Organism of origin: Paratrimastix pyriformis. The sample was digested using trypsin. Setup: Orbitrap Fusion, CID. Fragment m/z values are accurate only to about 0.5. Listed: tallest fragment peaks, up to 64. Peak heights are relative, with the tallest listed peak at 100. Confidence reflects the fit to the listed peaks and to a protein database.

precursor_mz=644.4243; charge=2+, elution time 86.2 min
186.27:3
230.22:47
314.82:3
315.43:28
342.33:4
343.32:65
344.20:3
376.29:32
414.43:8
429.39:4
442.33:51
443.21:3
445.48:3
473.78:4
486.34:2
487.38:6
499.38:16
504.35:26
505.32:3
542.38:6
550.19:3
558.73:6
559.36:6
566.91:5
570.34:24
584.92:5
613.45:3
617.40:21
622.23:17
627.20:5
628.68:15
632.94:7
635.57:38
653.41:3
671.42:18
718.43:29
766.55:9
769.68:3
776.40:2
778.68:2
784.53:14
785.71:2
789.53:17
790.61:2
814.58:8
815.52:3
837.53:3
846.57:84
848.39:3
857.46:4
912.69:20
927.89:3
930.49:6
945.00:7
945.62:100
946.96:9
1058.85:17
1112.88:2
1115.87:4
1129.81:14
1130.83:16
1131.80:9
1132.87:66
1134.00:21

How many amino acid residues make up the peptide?
It contains 8 residues.

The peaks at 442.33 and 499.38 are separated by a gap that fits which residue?
Gap: 57.05 | Match: glycine (G) | Residue mass: 57.02

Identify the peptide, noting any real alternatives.
[TMT6plex]-IVGATLQK[TMT6plex]
Confidence: 0.99

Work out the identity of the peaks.
b1 (343.32) | y1 (376.29) | a2 (414.43) | b2 (442.33) | b2 isotope (443.21) | y2-H2O (486.34) | y2-NH3 (487.38) | b3 (499.38) | y2 (504.35) | y2 isotope (505.32) | a4 (542.38) | b4 (570.34) | y3 (617.40) | parent-H2O++ (635.57) | b5-H2O (653.41) | b5 (671.42) | y4 (718.43) | b6-H2O (766.55) | b6 (784.53) | b6 isotope (785.71) | y5 (789.53) | y5 isotope (790.61) | y6 (846.57) | b7 (912.69) | y7 (945.62)

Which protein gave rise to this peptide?
6-deoxyerythronolide-B synthase EryA1 (PAPYR_2110, A0ABQ8UUU9), residues 63 to 70.

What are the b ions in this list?
b1, b2, b3, b4, b5, b6 and b7.